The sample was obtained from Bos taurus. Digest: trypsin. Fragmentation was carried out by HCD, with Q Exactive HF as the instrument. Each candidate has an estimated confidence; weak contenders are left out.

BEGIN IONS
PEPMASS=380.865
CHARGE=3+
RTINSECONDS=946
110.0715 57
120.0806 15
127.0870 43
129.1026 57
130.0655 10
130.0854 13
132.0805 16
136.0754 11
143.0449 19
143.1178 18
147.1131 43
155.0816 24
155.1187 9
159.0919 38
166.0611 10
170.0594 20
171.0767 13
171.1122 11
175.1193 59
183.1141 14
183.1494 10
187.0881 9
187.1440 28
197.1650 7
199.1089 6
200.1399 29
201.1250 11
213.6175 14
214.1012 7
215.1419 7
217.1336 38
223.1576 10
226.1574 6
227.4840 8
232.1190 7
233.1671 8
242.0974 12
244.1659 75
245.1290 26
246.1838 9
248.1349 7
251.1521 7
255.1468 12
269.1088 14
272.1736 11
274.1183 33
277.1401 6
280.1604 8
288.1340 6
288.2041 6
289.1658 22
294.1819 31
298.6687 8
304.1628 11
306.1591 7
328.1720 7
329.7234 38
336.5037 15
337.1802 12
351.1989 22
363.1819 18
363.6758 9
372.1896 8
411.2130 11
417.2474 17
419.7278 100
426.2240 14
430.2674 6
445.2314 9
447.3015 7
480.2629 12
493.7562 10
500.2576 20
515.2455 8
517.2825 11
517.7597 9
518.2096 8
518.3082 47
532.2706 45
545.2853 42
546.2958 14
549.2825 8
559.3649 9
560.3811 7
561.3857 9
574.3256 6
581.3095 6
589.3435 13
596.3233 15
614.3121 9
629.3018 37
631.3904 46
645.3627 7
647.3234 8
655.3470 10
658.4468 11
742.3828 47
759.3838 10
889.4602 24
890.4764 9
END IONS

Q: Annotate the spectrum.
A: 175.1193 is y1, 500.2576 is y4, 629.3018 is y5, 742.3828 is y6, 889.4602 is y7, 445.2314 is y7++, 493.7562 is y8++, 155.0816 is b2, 363.1819 is y6-NH3++, 127.0870 is a2, 110.0715 is imm. H, 120.0806 is imm. F

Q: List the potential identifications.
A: GPPFIEHSTR (very high, 99%)

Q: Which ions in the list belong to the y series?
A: y1, y4, y5, y6, y7 and y8.

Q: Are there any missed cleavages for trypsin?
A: Zero missed sites.

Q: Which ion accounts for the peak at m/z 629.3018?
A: The peak at m/z 629.3018 is y5: the last 5 residues (EHSTR), charge 1+.

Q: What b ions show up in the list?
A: b2.